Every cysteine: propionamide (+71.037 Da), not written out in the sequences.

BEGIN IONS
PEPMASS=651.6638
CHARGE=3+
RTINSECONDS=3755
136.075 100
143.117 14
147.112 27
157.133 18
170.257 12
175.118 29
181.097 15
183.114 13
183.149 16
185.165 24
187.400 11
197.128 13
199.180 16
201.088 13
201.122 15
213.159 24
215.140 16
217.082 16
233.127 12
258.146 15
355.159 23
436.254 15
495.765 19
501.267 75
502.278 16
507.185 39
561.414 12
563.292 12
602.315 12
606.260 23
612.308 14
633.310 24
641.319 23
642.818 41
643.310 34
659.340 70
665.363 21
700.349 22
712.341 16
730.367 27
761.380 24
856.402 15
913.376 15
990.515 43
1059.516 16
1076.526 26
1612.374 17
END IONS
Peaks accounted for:
immonium Y: 136.075
y(1)+: 147.112
y(2)-NH3+: 258.146
int(PEQ): 355.159
y(4)+: 501.267
b(4)-H2O+: 507.185
y(5)+: 602.315
b(5)-H2O+: 606.260
b(10)++: 612.308
y(6)-H2O+: 641.319
y(6)+: 659.340
y(12)++: 665.363
y(7)+: 730.367
b(9)-NH3+: 1059.516
b(9)+: 1076.526
Interpretation: (-17.03)-QYYSVKPLNFAGTPEQK
Conf.: 90%
Other candidates: -
Explained intensity: 46% | Bond coverage: 7 of 16 | Precursor neutral mass: 1951.970 Da | Residues whose order the peaks leave open: Q1-V5, K6-N9, P14-Q16

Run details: The origin of the sample is Bos taurus. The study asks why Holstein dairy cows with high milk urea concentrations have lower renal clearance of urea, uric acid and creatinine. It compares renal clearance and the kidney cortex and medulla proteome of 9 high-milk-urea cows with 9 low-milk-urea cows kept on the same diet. Sample details: strain: German Holstein; material: kidney cortex and medulla; medium: total mixed ration, 15% crude protein. The digesting enzyme was trypsin. Spectra were acquired on Q Exactive HF.